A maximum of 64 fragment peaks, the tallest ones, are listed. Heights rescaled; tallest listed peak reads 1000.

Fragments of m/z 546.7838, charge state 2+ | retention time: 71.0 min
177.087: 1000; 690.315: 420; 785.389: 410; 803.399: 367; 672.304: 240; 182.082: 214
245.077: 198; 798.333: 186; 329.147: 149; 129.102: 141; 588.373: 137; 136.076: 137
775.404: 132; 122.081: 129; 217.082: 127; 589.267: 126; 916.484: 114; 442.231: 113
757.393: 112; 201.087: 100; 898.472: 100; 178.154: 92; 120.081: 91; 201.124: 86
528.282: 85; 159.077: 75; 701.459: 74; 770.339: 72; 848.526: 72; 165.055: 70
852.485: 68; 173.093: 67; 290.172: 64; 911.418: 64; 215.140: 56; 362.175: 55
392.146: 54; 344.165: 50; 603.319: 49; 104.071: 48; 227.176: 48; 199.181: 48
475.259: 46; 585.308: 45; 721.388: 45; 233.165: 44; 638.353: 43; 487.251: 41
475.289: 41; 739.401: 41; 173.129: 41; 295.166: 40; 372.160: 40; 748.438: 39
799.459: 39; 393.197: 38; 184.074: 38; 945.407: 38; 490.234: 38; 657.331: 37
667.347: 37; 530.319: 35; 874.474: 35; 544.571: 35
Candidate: AEQLM[Oxidation]TLISA
Est. probability: 0.99
Precursor mass error: -0.2 ppm | Share of listed intensity explained: 59% | Bond coverage: 7 of 9 | Species: Homo sapiens | Precursor neutral mass: 1091.553 Da
Peaks accounted for:
177.087 y2
290.172 y3
201.087 b2
329.147 b3
442.231 b4
589.267 b5
690.315 b6
803.399 b7
916.484 b8
159.077 y2-H2O
874.474 y8-H2O
672.304 b6-H2O
739.401 b7-CH4SO
785.389 b7-H2O
852.485 b8-CH4SO
898.472 b8-H2O
173.093 a2
775.404 a7
173.129 internal IS-CO
199.181 internal LI-CO
201.124 internal IS
215.140 internal TL
227.176 internal LI
344.165 internal LM[Oxidation]T-H2O
362.175 internal LM[Oxidation]T
475.259 internal LM[Oxidation]TL
490.234 internal QLM[Oxidation]T

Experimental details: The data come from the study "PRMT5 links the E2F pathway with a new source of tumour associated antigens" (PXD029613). The sample derives from Homo sapiens. The sample: strain: HCT116; material: colon cancer cells. Protease: none. The mass spectrometer used for acquisition was Orbitrap Fusion Lumos.